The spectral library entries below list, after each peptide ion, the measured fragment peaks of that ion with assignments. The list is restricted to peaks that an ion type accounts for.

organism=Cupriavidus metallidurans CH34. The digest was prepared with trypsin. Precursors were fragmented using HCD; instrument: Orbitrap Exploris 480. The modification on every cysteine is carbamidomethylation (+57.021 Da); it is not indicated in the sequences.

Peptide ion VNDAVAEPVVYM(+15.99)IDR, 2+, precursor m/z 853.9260
1429.731 = 65 <y13-CH4SO>
1243.665 = 173 <y11-CH4SO>
1208.595 = 437 <y10>
1144.599 = 719 <y10-CH4SO>
1137.567 = 138 <y9>
1073.562 = 272 <y9-CH4SO>
1008.516 = 546 <y8>
944.517 = 999 <y8-CH4SO>
748.400 = 55 <y6-CH4SO>
713.324 = 67 <y5>
649.325 = 72 <y5-CH4SO>
550.265 = 55 <y4>
447.229 = 74 <y7-H2O++>
400.184 = 549 <b4>
383.157 = 168 <b4-NH3>
372.187 = 129 <a4>
329.146 = 619 <b3>
312.118 = 63 <b3-NH3>
301.114 = 438 <int NDA>
300.157 = 71 <int VAE>
286.140 = 106 <int DAV>
273.121 = 51 <y2-NH3>
242.149 = 72 <int AVA>
214.118 = 206 <b2>
197.094 = 53 <b2-NH3>
175.119 = 392 <y1>
Estimated confidence: 0.99